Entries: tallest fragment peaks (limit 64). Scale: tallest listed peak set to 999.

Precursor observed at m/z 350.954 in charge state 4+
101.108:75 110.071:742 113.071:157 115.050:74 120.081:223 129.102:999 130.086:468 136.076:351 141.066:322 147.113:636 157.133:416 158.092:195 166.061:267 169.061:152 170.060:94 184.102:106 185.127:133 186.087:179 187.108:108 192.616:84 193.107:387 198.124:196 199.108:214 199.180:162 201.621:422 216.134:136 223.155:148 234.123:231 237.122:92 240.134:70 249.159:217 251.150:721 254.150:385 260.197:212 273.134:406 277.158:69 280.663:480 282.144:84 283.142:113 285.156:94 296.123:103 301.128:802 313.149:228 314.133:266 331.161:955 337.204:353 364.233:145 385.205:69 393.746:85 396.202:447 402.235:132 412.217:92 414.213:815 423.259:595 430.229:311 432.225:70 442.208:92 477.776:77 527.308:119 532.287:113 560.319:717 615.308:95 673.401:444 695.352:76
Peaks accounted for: y1 (147.113), y2 (260.197), y3 (423.259), y4 (560.319), y4^2 (280.663), y5 (673.401), y5^2 (337.204), y6^2 (393.746), b2 (216.134), b3 (331.161), b4 (430.229), b6 (615.308), y1-18 (129.102), y1-17 (130.086), y8-17^2 (477.776), y9-17^2 (527.308), b2-18 (198.124), b2-17 (199.108), b3-18 (313.149), b3-17 (314.133), b4-18 (412.217), a1 (101.108), a4 (402.235), int. AI-28 (157.133), int. NA-28 (158.092), int. AI (185.127), int. NA (186.087), int. IH-28 (223.155), int. IH (251.150), int. HY-28 (273.134), int. VNA (285.156), int. HY (301.128), int. IIH (364.233), int. IHY (414.213), imm(H) (110.071), imm(Y) (136.076)
Suggested sequence: KSDVNAIIHYLK (confident, 99%)
Modifications: none | Chemical formula: C64H105N17O18 | Calculated monoisotopic mass: 1399.7823 Da | Backbone bonds with an ion: 9 of 11 | Neutral mass: 1399.787 Da | Order taken from the database: K1-S2, N5-A6

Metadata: Organism(s): Homo sapiens. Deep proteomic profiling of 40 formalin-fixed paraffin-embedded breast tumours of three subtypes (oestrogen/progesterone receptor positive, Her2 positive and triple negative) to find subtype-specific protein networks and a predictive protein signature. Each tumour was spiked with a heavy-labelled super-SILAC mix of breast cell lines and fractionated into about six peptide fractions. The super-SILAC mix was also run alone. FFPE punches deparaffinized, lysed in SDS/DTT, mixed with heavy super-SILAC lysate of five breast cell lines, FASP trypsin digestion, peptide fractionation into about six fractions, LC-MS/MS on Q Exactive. Proteolysis: trypsin. Fragmentation by HCD.